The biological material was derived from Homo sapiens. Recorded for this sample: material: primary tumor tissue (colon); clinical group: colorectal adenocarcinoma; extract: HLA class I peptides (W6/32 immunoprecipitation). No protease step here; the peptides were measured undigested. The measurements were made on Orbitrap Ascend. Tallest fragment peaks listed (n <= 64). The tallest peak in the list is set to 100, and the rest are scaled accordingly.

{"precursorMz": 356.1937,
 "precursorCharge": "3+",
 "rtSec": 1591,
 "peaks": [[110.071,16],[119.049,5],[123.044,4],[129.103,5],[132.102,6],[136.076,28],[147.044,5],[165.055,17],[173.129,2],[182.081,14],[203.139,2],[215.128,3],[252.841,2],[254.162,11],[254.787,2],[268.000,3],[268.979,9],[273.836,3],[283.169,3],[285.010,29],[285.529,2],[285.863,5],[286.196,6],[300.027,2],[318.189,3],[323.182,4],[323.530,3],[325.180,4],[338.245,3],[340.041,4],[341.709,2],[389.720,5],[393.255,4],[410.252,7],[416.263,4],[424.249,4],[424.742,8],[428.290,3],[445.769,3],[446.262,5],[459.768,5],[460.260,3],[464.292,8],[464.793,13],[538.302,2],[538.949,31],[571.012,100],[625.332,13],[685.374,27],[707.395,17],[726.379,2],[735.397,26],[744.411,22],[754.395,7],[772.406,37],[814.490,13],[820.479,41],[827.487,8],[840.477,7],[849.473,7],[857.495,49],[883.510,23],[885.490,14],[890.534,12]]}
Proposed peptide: RPSTSRSLY - 0.99
Monoisotopic mass: 1065.5567 Da; Precursor error: +2.4 ppm; Intensity explained: 31%; Backbone bonds with an ion: 7 of 8; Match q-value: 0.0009; Measured neutral mass: 1065.559 Da; Residues whose order the peaks leave open: R1-P2
Peak identities:
136.076 → immonium Y
182.081 → y1
254.162 → b2
323.182 → b3-H2O
538.302 → y4
625.332 → y5
685.374 → b6
726.379 → y6
744.411 → a7
754.395 → b7-H2O
772.406 → b7
857.495 → a8
885.490 → b8